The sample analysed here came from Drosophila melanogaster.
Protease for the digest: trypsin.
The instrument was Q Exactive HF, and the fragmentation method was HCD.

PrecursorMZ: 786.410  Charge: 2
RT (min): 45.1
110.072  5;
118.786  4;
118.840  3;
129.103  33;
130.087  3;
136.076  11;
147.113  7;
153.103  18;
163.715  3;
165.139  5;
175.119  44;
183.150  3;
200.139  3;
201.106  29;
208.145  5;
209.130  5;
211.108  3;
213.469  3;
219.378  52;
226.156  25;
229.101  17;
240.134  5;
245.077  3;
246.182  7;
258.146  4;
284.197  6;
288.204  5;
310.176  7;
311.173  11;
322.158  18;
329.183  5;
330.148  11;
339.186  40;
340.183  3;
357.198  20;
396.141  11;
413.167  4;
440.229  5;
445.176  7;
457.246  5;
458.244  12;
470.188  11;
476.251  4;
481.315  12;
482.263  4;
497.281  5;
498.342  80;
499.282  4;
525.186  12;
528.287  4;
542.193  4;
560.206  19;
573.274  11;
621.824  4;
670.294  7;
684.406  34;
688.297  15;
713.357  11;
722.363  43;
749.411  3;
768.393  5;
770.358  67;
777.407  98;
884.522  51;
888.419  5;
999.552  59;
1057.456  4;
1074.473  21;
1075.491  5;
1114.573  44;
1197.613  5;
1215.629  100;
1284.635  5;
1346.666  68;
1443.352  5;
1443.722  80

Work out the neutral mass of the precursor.
1570.805 Da [(m/z − 1.00728) × 2].

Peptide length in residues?
14 residues long.

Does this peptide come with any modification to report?
None to report.

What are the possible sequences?
KPMTDDVTGEPLIR - firm

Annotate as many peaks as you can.
175.119 → y1
201.106 → int. PM-CO
208.145 → b2-H2O
209.130 → b2-NH3
226.156 → b2
229.101 → int. PM
240.134 → int. VTG-H2O
258.146 → int. VTG
288.204 → y2
330.148 → int. PMT
339.186 → b3-H2O
357.198 → b3
440.229 → b4-H2O
445.176 → int. PMTD
458.244 → b4
481.315 → y4-NH3
498.342 → y4
560.206 → int. PMTDD
573.274 → b5
670.294 → b6-H2O
684.406 → y6
688.297 → b6
713.357 → y13-H2O 2+
722.363 → y13 2+
777.407 → precursor-H2O 2+
884.522 → y8
888.419 → b8
999.552 → y9
1057.456 → b10-NH3
1074.473 → b10
1114.573 → y10
1197.613 → y11-H2O
1215.629 → y11
1284.635 → b12
1346.666 → y12
1443.722 → y13

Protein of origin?
Adenylate kinase 2 (Ak2, Q9U915), residues 164 to 177.

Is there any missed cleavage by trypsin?
No missed cleavages.